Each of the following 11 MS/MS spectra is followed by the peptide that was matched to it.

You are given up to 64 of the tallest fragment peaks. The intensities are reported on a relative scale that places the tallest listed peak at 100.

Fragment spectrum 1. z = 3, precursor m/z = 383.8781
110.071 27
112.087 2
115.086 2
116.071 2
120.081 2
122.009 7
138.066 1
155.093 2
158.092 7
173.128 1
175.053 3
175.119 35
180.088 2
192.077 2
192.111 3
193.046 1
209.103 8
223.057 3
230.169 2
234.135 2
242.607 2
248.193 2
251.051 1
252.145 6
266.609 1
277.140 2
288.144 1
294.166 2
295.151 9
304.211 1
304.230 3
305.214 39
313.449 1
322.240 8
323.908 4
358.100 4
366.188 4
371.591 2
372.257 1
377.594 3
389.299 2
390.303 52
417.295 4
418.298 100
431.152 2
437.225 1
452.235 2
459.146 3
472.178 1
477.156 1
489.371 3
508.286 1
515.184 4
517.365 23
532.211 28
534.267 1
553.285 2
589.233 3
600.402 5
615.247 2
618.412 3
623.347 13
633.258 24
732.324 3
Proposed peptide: [+304.2071]-IVTC[+45.9877]AHR (confidence 90%)
Ions assigned: [(175.119, "y1 +R"), (192.111, "y3(2+) +AH"), (532.211, "y4 +C[+45.9877]"), (266.609, "y4(2+)"), (633.258, "y5 +T"), (732.324, "y6 +V"), (418.298, "b1 +[+304.2071]-I"), (517.365, "b2 +V"), (618.412, "b3 +T"), (158.092, "y1-NH3"), (294.166, "y2-H2O"), (295.151, "y2-NH3"), (366.188, "y3-NH3"), (515.184, "y4-NH3"), (615.247, "y5-H2O"), (600.402, "b3-H2O"), (390.303, "a1"), (489.371, "a2"), (209.103, "internal AH"), (223.057, "internal TC[+45.9877]-CO"), (251.051, "internal TC[+45.9877]"), (358.100, "internal C[+45.9877]AH"), (459.146, "internal TC[+45.9877]AH"), (110.071, "H immonium"), (112.087, "R-NH3 immonium"), (305.214, "cleaved tag")]

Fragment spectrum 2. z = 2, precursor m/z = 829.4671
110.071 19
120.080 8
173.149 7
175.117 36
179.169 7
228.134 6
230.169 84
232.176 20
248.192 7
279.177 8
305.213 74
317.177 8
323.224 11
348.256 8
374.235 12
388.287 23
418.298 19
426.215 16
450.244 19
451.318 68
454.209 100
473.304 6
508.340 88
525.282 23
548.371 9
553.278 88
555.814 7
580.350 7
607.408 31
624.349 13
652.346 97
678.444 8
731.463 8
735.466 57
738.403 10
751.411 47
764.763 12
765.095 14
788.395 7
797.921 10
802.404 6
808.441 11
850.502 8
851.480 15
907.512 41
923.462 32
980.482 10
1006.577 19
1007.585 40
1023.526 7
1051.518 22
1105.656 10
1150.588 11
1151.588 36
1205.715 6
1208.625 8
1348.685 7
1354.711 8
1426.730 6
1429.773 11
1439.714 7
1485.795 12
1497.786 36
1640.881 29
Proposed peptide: [+304.2071]-C[+45.9877]VVVGDGAVGK[+304.2071] (confidence 90%)
Ions assigned: [(451.318, "y1 +K[+304.2071]"), (508.340, "y2 +G"), (607.408, "y3 +V"), (678.444, "y4 +A"), (735.466, "y5 +G"), (907.512, "y7 +GD"), (1006.577, "y8 +V"), (1105.656, "y9 +V"), (454.209, "b1 +[+304.2071]-C[+45.9877]"), (553.278, "b2 +V"), (652.346, "b3 +V"), (751.411, "b4 +V"), (808.441, "b5 +G"), (923.462, "b6 +D"), (980.482, "b7 +G"), (1051.518, "b8 +A"), (1150.588, "b9 +V"), (426.215, "a1"), (525.282, "a2"), (624.349, "a3"), (1023.526, "a8"), (228.134, "internal GAV"), (305.213, "cleaved tag")]

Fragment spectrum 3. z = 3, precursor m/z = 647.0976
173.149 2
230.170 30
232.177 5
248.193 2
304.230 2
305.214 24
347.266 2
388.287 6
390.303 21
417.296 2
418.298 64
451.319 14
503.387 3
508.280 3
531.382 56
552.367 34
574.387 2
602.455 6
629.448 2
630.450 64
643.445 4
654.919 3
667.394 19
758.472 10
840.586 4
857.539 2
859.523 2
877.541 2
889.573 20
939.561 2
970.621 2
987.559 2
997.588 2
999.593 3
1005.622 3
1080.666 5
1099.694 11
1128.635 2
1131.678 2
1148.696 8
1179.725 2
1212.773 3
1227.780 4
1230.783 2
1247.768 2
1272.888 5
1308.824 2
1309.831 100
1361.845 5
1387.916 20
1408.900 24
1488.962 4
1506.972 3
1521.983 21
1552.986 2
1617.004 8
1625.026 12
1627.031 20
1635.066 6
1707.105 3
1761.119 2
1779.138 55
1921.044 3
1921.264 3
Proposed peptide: [TMTpro]-IIVPLK[TMTpro]DTK[TMTpro] (confidence 99%)
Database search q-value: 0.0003
Ions assigned: [(451.319, "y1 +K[TMTpro]"), (552.367, "y2 +T"), (667.394, "y3 +D"), (1099.694, "y4 +K[TMTpro]"), (1212.773, "y5 +L"), (1309.831, "y6 +P"), (1408.900, "y7 +V"), (1521.983, "y8 +I"), (418.298, "b1 +[TMTpro]-I"), (531.382, "b2 +I"), (630.450, "b3 +V"), (840.586, "b5 +PL"), (1272.888, "b6 +K[TMTpro]"), (1387.916, "b7 +D"), (1488.962, "b8 +T"), (390.303, "a1"), (503.387, "a2"), (602.455, "a3"), (643.445, "internal PLK[TMTpro]"), (758.472, "internal PLK[TMTpro]D"), (859.523, "internal PLK[TMTpro]DT"), (305.214, "cleaved tag")]

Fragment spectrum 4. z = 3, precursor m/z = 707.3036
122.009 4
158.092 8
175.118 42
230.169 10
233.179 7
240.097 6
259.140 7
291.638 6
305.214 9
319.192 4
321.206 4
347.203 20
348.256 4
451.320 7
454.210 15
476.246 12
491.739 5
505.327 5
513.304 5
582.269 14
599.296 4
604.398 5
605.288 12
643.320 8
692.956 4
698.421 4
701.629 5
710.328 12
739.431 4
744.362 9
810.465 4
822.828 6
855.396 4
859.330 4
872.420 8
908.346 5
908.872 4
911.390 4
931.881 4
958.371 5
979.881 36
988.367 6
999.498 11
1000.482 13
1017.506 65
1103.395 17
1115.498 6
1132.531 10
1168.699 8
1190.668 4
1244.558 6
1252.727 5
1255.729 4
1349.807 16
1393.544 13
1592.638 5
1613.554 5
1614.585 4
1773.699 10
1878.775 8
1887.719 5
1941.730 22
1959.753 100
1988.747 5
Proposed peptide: [+304.2071]-C[+45.9877]QQC[+45.9877]EDQQREEATR (confidence 90%)
Ions assigned: [(175.118, "y1 +R"), (347.203, "y3 +AT"), (476.246, "y4 +E"), (605.288, "y5 +E"), (1017.506, "y8 +QQR"), (1132.531, "y9 +D"), (454.210, "b1 +[+304.2071]-C[+45.9877]"), (582.269, "b2 +Q"), (710.328, "b3 +Q"), (859.330, "b4 +C[+45.9877]"), (988.367, "b5 +E"), (1103.395, "b6 +D"), (822.828, "b10(2+)"), (1773.699, "b11 +E"), (158.092, "y1-NH3"), (259.140, "y2-NH3"), (744.362, "y6-NH3"), (872.420, "y7-NH3"), (999.498, "y8-H2O"), (1000.482, "y8-NH3"), (1115.498, "y9-NH3"), (1244.558, "y10-NH3"), (1393.544, "y11-NH3"), (701.629, "prec-NH3(3+)"), (305.214, "cleaved tag")]

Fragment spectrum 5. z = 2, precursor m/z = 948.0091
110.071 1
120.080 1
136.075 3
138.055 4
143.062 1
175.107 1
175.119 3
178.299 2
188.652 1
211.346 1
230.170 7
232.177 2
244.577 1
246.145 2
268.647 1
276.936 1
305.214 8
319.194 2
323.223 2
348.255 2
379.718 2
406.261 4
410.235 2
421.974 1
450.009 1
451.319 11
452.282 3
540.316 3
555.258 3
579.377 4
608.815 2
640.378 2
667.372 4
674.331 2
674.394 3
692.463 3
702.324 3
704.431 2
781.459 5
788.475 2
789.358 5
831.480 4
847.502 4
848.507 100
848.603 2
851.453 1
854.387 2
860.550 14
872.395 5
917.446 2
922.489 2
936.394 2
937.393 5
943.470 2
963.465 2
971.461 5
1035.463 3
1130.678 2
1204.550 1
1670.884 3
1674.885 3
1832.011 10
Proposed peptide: [+304.2071]-TC[+45.9877]FSM[+15.9949]VPALQK[+304.2071] (confidence 90%)
Ions assigned: [(451.319, "y1 +K[+304.2071]"), (579.377, "y2 +Q"), (692.463, "y3 +L"), (860.550, "y5 +PA"), (406.261, "b1 +[+304.2071]-T"), (555.258, "b2 +C[+45.9877]"), (702.324, "b3 +F"), (789.358, "b4 +S"), (936.394, "b5 +M[+15.9949]"), (1035.463, "b6 +V"), (872.395, "b5-CH4SO"), (971.461, "b6-CH4SO"), (674.331, "a3"), (120.080, "F immonium"), (305.214, "cleaved tag")]

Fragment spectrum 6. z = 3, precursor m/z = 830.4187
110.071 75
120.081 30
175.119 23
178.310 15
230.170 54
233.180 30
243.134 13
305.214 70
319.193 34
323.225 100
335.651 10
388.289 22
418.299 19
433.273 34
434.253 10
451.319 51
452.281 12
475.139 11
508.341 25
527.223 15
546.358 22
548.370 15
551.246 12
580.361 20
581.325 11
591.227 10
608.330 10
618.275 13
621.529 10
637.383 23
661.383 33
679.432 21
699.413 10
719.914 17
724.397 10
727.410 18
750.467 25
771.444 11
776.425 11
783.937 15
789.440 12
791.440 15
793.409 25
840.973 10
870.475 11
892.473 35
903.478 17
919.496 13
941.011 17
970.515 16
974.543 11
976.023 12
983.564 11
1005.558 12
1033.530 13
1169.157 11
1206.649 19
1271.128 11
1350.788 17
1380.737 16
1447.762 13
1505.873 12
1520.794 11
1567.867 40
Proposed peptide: [+304.2071]-EFPDVLEC[+45.9877]TMSHAVEK[+304.2071] (confidence 90%)
Ions assigned: [(451.319, "y1 +K[+304.2071]"), (580.361, "y2 +E"), (679.432, "y3 +V"), (750.467, "y4 +A"), (1206.649, "y8"), (434.253, "b1 +[+304.2071]-E"), (581.325, "b2 +F"), (793.409, "b4 +PD"), (892.473, "b5 +V"), (1005.558, "b6 +L"), (110.071, "H immonium"), (120.081, "F immonium"), (305.214, "cleaved tag")]

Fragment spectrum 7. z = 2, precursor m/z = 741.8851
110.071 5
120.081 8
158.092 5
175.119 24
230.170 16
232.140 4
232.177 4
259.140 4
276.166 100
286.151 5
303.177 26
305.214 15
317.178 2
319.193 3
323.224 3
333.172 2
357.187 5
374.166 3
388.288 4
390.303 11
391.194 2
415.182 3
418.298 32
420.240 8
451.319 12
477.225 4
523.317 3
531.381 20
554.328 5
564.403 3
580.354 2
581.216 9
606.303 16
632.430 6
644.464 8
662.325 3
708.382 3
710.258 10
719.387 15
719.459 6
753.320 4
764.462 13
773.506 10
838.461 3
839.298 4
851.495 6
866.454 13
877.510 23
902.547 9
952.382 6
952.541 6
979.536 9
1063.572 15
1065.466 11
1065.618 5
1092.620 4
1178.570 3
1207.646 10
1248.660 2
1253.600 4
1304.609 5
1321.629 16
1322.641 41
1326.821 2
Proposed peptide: [+304.2071]-LLLEEC[+45.9877]EQR (confidence 90%)
Ions assigned: [(175.119, "y1 +R"), (303.177, "y2 +Q"), (581.216, "y4 +C[+45.9877]E"), (710.258, "y5 +E"), (839.298, "y6 +E"), (952.382, "y7 +L"), (1065.466, "y8 +L"), (418.298, "b1 +[+304.2071]-L"), (531.381, "b2 +L"), (644.464, "b3 +L"), (773.506, "b4 +E"), (902.547, "b5 +E"), (158.092, "y1-NH3"), (286.151, "y2-NH3"), (390.303, "a1"), (305.214, "cleaved tag")]

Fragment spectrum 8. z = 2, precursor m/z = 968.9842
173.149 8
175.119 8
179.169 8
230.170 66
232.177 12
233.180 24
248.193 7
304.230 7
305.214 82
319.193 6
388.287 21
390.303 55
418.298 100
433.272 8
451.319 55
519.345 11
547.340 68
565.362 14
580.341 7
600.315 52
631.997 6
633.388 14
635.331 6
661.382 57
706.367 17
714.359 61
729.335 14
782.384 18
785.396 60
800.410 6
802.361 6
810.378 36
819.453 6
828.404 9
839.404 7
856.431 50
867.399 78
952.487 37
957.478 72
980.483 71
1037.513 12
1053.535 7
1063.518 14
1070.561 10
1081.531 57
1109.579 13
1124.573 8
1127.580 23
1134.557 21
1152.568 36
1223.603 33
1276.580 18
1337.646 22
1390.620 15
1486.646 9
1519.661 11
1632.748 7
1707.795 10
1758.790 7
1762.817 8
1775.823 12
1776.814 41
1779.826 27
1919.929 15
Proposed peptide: [+304.2071]-LENC[+45.9877]GITAANC[+45.9877]K[+304.2071] (confidence 90%)
Ions assigned: [(451.319, "y1 +K[+304.2071]"), (600.315, "y2 +C[+45.9877]"), (714.359, "y3 +N"), (785.396, "y4 +A"), (856.431, "y5 +A"), (957.478, "y6 +T"), (1070.561, "y7 +I"), (1127.580, "y8 +G"), (1276.580, "y9 +C[+45.9877]"), (1390.620, "y10 +N"), (1519.661, "y11 +E"), (418.298, "b1 +[+304.2071]-L"), (547.340, "b2 +E"), (661.382, "b3 +N"), (810.378, "b4 +C[+45.9877]"), (867.399, "b5 +G"), (980.483, "b6 +I"), (1081.531, "b7 +T"), (1152.568, "b8 +A"), (1223.603, "b9 +A"), (1337.646, "b10 +N"), (1486.646, "b11 +C[+45.9877]"), (839.404, "y5-NH3"), (1053.535, "y7-NH3"), (1109.579, "y8-H2O"), (1063.518, "b7-H2O"), (1134.557, "b8-H2O"), (390.303, "a1"), (519.345, "a2"), (633.388, "a3"), (782.384, "a4"), (952.487, "a6"), (1124.573, "a8"), (305.214, "cleaved tag")]

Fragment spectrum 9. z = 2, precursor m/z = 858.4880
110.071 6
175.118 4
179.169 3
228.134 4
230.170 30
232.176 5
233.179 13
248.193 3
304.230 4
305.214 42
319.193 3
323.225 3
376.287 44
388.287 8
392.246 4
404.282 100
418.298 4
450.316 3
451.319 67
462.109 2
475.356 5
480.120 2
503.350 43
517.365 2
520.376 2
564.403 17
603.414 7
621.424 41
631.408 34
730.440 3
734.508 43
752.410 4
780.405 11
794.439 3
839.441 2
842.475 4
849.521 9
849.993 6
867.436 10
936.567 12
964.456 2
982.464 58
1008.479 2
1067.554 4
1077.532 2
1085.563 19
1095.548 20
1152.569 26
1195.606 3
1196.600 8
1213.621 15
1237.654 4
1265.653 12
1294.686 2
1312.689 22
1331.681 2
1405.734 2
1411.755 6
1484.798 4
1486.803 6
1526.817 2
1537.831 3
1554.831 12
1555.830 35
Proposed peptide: [+304.2071]-VVQC[+45.9877]SDLGLK[+304.2071] (confidence 90%)
Ions assigned: [(451.319, "y1 +K[+304.2071]"), (564.403, "y2 +L"), (621.424, "y3 +G"), (734.508, "y4 +L"), (936.567, "y6 +SD"), (1085.563, "y7 +C[+45.9877]"), (1213.621, "y8 +Q"), (1312.689, "y9 +V"), (404.282, "b1 +[+304.2071]-V"), (503.350, "b2 +V"), (631.408, "b3 +Q"), (780.405, "b4 +C[+45.9877]"), (867.436, "b5 +S"), (982.464, "b6 +D"), (1095.548, "b7 +L"), (1152.569, "b8 +G"), (1265.653, "b9 +L"), (1067.554, "y7-H2O"), (1195.606, "y8-H2O"), (1196.600, "y8-NH3"), (1294.686, "y9-H2O"), (964.456, "b6-H2O"), (1077.532, "b7-H2O"), (376.287, "a1"), (475.356, "a2"), (603.414, "a3"), (752.410, "a4"), (839.441, "a5"), (1237.654, "a9"), (228.134, "internal VQ"), (480.120, "internal QC[+45.9877]SD"), (305.214, "cleaved tag")]

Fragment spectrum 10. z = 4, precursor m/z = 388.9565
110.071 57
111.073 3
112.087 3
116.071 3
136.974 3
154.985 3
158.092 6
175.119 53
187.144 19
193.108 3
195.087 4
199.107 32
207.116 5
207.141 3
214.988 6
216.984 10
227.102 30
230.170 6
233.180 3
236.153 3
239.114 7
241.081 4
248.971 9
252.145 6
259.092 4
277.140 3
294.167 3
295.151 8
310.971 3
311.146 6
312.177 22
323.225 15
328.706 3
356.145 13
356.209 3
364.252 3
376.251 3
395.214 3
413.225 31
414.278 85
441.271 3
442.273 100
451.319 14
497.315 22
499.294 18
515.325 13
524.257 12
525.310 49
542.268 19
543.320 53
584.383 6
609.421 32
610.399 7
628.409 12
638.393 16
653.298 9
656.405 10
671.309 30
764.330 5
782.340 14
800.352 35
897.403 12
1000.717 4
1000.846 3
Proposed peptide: [TMTpro]-HTIPEEETHR (confidence 99%)
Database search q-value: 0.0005
Ions assigned: [(175.119, "y1 +R"), (312.177, "y2 +H"), (413.225, "y3 +T"), (207.116, "y3(2+)"), (542.268, "y4 +E"), (671.309, "y5 +E"), (800.352, "y6 +E"), (897.403, "y7 +P"), (442.273, "b1 +[TMTpro]-H"), (543.320, "b2 +T"), (656.405, "b3 +I"), (328.706, "b3(2+)"), (158.092, "y1-NH3"), (294.167, "y2-H2O"), (295.151, "y2-NH3"), (395.214, "y3-H2O"), (524.257, "y4-H2O"), (653.298, "y5-H2O"), (782.340, "y6-H2O"), (525.310, "b2-H2O"), (638.393, "b3-H2O"), (414.278, "a1"), (515.325, "a2"), (628.409, "a3"), (199.107, "internal PE-CO"), (227.102, "internal PE"), (239.114, "internal TH"), (241.081, "internal EE-H2O"), (259.092, "internal EE"), (356.145, "internal PEE"), (110.071, "H immonium"), (112.087, "R-NH3 immonium"), (111.073, "H immonium 13C")]

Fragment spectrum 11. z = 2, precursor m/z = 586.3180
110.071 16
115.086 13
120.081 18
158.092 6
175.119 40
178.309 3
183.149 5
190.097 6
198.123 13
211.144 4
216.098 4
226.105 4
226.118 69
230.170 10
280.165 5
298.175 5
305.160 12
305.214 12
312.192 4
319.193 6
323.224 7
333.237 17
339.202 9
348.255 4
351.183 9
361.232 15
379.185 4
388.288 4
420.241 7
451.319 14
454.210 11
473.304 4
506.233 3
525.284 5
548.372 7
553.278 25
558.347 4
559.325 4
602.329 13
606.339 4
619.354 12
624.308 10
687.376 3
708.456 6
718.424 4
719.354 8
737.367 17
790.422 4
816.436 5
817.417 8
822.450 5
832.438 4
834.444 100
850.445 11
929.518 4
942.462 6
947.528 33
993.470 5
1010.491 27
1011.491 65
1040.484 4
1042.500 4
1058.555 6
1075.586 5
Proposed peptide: [+304.2071]-C[+45.9877]VPSIFR (confidence 90%)
Ions assigned: [(175.119, "y1 +R"), (619.354, "y5"), (718.424, "y6 +V"), (454.210, "b1 +[+304.2071]-C[+45.9877]"), (553.278, "b2 +V"), (737.367, "b4 +PS"), (850.445, "b5 +I"), (158.092, "y1-NH3"), (305.160, "y2-NH3"), (602.329, "y5-NH3"), (719.354, "b4-H2O"), (832.438, "b5-H2O"), (525.284, "a2"), (822.450, "a5"), (280.165, "internal PSI-H2O"), (298.175, "internal PSI"), (120.081, "F immonium"), (305.214, "cleaved tag")]

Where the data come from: The specimen is from Mus musculus. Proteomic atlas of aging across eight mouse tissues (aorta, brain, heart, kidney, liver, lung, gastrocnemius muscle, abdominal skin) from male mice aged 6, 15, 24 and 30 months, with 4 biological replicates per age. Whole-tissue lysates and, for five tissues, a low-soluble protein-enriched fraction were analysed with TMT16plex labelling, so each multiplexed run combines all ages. Enzyme used for proteolysis: trypsin. Spectra were acquired on Orbitrap Fusion Lumos.